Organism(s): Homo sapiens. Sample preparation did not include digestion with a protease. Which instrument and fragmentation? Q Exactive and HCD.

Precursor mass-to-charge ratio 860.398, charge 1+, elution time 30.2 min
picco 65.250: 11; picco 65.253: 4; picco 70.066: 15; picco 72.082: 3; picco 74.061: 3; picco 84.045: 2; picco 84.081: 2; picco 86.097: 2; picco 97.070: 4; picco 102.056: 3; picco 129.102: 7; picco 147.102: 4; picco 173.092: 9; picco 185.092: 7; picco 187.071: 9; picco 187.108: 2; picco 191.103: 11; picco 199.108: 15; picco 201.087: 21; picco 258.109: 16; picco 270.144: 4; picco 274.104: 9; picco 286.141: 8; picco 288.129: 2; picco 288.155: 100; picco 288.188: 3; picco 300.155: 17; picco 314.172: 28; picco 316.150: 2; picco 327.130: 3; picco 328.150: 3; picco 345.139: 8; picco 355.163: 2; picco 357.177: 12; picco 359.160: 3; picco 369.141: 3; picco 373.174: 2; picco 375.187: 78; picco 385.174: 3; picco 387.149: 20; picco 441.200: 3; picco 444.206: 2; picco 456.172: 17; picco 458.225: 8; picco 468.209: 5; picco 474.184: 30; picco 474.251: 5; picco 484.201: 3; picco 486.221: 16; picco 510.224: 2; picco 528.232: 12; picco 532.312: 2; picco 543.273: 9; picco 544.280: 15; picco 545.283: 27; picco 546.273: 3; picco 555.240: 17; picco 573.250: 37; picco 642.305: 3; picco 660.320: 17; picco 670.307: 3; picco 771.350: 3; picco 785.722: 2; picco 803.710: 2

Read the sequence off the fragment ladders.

The 1+ precursor at m/z 860.398 corresponds to a neutral mass of 859.391 Da.

Starting from water plus a proton (19.018), the y series reads from the C-terminus:
y2 191.103: +172.085 = possibly A + T (order not shown)
y3 288.155: +97.052 = P
y4 375.187: +87.032 = S
y5 474.251: +99.064 = V
Intact peptide (MH+) less the final y ion: 386.15 = a gap (residues unknown)

b-ion ladder, read starting at the N-terminus, from a single proton (1.007):
b? 187.071: +186.064 = possibly W, or A + D, or E + G (order not shown)
b? 258.109: +71.038 = A
b? 387.149: +129.040 = E
b? 486.221: +99.072 = V
b? 573.250: +87.029 = S
b? 670.307: +97.057 = P
b? 771.350: +101.043 = T
Last b ion to MH+ minus water: 71.04 = A

Reading, N- to C-terminus: {186.064}AEVSPTA (unresolved stretches are given as masses).

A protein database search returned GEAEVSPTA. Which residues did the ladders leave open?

The gap of 186.064 is GE, calculated 186.064.
Total: 859.392 Da calculated, 859.391 Da from the precursor.

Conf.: 0.99
Ions assigned: 288.155 -> y3, 375.187 -> y4, 573.250 -> b6, 201.087 -> int. EA, 387.149 -> b4, 555.240 -> b6-18, 300.155 -> int. AEV, 258.109 -> b3, 486.221 -> b5, 70.066 -> imm(P), 199.108 -> int. PT, 357.177 -> y4-18, 191.103 -> y2, 187.071 -> b2, 173.092 -> y2-18, 458.225 -> a5, 286.141 -> int. SPT, 185.092 -> int. SP, 474.251 -> y5, 468.209 -> b5-18, 270.144 -> y3-18, 771.350 -> b8, 642.305 -> a7, 369.141 -> b4-18, 102.056 -> imm(E), 72.082 -> imm(V), 670.307 -> b7, 74.061 -> imm(T), 316.150 -> int. EVS, 187.108 -> int. VS, 84.045 -> imm(E-18)